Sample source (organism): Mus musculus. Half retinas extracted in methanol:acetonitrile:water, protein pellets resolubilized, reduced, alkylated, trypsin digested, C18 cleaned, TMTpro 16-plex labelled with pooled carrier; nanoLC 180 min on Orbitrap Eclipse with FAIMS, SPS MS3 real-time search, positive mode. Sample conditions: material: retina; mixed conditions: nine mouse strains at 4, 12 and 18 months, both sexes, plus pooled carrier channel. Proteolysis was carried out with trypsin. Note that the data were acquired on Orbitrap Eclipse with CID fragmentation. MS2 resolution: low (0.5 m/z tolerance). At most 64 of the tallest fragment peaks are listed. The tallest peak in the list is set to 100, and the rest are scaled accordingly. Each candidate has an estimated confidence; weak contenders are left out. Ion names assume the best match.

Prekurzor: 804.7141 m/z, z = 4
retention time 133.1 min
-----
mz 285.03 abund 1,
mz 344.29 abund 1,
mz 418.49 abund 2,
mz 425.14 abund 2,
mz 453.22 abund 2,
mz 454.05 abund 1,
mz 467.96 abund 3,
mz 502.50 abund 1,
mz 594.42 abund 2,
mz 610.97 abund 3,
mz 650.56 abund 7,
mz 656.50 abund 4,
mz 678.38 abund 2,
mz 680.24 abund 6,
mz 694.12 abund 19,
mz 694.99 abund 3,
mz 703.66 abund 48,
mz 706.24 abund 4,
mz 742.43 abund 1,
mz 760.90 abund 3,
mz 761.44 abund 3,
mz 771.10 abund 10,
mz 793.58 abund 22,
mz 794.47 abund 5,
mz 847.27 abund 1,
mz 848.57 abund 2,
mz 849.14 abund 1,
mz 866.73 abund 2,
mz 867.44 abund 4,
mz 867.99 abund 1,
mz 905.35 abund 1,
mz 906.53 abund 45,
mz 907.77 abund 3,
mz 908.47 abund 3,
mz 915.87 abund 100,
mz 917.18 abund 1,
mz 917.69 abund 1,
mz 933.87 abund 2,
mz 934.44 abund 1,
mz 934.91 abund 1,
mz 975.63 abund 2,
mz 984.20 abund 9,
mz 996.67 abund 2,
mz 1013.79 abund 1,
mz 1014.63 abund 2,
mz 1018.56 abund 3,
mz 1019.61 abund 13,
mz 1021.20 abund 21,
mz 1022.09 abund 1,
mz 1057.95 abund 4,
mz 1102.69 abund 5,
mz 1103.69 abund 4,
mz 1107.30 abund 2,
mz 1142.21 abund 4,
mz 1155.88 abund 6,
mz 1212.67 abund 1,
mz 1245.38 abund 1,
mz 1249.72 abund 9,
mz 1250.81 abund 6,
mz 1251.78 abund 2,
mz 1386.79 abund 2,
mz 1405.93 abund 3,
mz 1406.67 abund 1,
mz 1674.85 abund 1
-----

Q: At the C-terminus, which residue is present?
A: Arginine, i.e. R.

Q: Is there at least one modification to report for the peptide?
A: Yes. Mods: a TMTpro tag on the N-terminus and a TMTpro tag on K22.

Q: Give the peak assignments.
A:
467.96 → y5^2
1405.93 → y10
703.66 → y10^2
760.90 → y11^2
867.44 → y13^2
915.87 → y14^2
610.97 → y14^3
984.20 → y15^2
656.50 → y15^3
1057.95 → y16^2
1155.88 → y18^2
771.10 → y18^3
678.38 → b3
793.58 → b4
906.53 → b5
1249.72 → b8
694.12 → b9^2
794.47 → b4 M+1
1250.81 → b8 M+1

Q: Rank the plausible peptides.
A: (tmtpro)-LLFDIPVFHPLVDPTSGELDVK(tmtpro)R (secure)

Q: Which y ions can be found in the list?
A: y5, y10, y11, y13, y14, y15, y16 and y18.

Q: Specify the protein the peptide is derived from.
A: AKT-interacting protein (Aktip, Q64362), residues 140 to 162.

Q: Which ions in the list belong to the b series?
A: b3, b4, b5, b8 and b9.